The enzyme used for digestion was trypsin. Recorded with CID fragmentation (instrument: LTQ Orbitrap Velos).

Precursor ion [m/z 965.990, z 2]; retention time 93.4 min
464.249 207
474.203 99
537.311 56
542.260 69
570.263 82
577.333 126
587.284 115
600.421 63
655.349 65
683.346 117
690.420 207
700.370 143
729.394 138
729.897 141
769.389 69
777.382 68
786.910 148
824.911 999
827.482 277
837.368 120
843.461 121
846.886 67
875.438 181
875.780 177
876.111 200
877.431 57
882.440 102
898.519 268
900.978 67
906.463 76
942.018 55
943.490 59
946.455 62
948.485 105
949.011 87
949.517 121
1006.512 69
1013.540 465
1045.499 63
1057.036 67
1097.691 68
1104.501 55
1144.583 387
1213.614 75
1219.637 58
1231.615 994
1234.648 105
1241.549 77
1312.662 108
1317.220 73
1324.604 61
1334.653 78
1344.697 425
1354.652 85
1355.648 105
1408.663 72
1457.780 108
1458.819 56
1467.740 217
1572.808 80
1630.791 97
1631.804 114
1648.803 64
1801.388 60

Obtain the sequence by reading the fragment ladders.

The uncharged mass of the precursor at m/z 965.990 (2+) is 1929.965 Da.

y ions in order from the C-terminus, measured from water plus a proton (19.018):
y ion 464.249: +445.231 = a gap that this step does not resolve
y ion 577.333: +113.084 = L/I
y ion 690.420: +113.087 = L/I
y ion 827.482: +137.062 = H
y ion 898.519: +71.037 = A
y ion 1013.540: +115.021 = a mass that would fit D
y ion 1144.583: +131.043 = M
y ion 1231.615: +87.032 = S
y ion 1344.697: +113.082 = L/I
y ion 1457.780: +113.083 = L/I
y ion 1572.808: +115.028 = D
Going from the last y ion to the whole peptide (MH+): 358.16 = a gap that this step does not resolve

b series (read from the N-terminus; start 1.007, a proton):
b ion 474.203: +473.196 = a gap that this step does not resolve
b ion 587.284: +113.081 = L/I
b ion 700.370: +113.086 = L/I
b ion 1104.501: +404.131 = a gap that this step does not resolve
b ion 1241.549: +137.048 = H
b ion 1354.652: +113.103 = L/I
b ion 1467.740: +113.088 = L/I
b ion 1630.791: +163.051 = Y
Whole peptide (MH+, less water) minus the last b ion: 282.17 = a gap that this step does not resolve

These steps get as far as <gap 358.16>DLLSM<gap 115.021>AHLLY<gap 282.17>, leaving the gaps open. L is written for L/I.

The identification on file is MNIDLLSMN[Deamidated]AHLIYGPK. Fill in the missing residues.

358.16: MNI, 358.167 by calculation
115.021: N[Deamidated], 115.027 by calculation
282.17: GPK, 282.169 by calculation
Whole peptide: calculated 1929.969 Da, measured 1929.965.

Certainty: near certain, 99%
Fragment ions:
464.25  y(4)
474.20  b(4)
570.26  b(5)-17
577.33  y(5)
587.28  b(5)
683.35  b(6)-17
690.42  y(6)
700.37  b(6)
729.39  y(13)^2+
729.90  y(13)^2+ isotope
769.39  b(7)-18
786.91  y(14)^2+
827.48  y(7)
843.46  y(15)^2+
898.52  y(8)
1013.54  y(9)
1104.50  b(10)
1144.58  y(10)
1213.61  y(11)-18
1231.62  y(11)
1241.55  b(11)
1344.70  y(12)
1354.65  b(12)
1355.65  b(12) isotope
1457.78  y(13)
1467.74  b(13)
1572.81  y(14)
1630.79  b(14)
1631.80  b(14) isotope